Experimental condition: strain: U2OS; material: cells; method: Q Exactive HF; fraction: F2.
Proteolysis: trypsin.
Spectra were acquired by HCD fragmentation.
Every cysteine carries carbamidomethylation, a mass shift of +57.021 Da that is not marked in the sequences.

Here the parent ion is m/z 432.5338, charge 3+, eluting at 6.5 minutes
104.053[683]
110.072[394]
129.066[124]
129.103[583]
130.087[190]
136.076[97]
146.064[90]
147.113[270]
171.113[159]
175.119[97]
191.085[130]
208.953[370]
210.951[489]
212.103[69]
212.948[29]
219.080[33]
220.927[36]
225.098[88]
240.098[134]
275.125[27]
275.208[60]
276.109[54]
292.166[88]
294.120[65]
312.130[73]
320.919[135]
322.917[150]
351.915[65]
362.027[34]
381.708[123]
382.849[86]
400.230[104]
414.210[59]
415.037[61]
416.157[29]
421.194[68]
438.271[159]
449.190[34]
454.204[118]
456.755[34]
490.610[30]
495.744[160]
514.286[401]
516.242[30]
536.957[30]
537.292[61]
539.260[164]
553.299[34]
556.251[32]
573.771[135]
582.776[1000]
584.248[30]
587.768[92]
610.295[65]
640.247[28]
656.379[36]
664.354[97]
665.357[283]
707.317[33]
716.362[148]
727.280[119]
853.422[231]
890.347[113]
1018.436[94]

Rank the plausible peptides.
MSSHHYDYKK
Match probability: 0.99

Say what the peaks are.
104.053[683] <M immonium>
110.072[394] <H immonium>
129.066[124] <unknown>
129.103[583] <y1-H2O>
130.087[190] <y1-NH3>
136.076[97] <Y immonium>
146.064[90] <unknown>
147.113[270] <y1>
171.113[159] <unknown>
175.119[97] <unknown>
191.085[130] <a2>
208.953[370] <unknown>
210.951[489] <unknown>
212.103[69] <unknown>
212.948[29] <unknown>
219.080[33] <b2>
220.927[36] <unknown>
225.098[88] <internal SH>
240.098[134] <unknown>
275.125[27] <internal HH>
275.208[60] <y2>
276.109[54] <unknown>
292.166[88] <internal YK>
294.120[65] <internal SSH-H2O>
312.130[73] <internal SSH>
320.919[135] <unknown>
322.917[150] <unknown>
351.915[65] <unknown>
362.027[34] <unknown>
381.708[123] <unknown>
382.849[86] <unknown>
400.230[104] <unknown>
414.210[59] <unknown>
415.037[61] <unknown>
416.157[29] <internal HYD>
421.194[68] <unknown>
438.271[159] <y3>
449.190[34] <internal SSHH>
454.204[118] <unknown>
456.755[34] <unknown>
490.610[30] <unknown>
495.744[160] <y7^2+>
514.286[401] <unknown>
516.242[30] <unknown>
536.957[30] <unknown>
537.292[61] <unknown>
539.260[164] <y8^2+>
553.299[34] <y4>
556.251[32] <unknown>
573.771[135] <y9-H2O^2+>
582.776[1000] <y9^2+>
584.248[30] <unknown>
587.768[92] <unknown>
610.295[65] <unknown>
640.247[28] <unknown>
656.379[36] <unknown>
664.354[97] <unknown>
665.357[283] <unknown>
707.317[33] <unknown>
716.362[148] <y5>
727.280[119] <unknown>
853.422[231] <y6>
890.347[113] <unknown>
1018.436[94] <unknown>

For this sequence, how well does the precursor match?
Calculated m/z: 432.5328; error: +2.4 ppm.

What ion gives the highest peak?
The identity of the m/z 582.776 peak is y9^2+: the last 9 residues (SSHHYDYKK), charge 2+.

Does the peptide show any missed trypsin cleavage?
It contains 1, located after K9.

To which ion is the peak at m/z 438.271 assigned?
The signal at m/z 438.271 is annotated y3: the last 3 residues (YKK), charge 1+.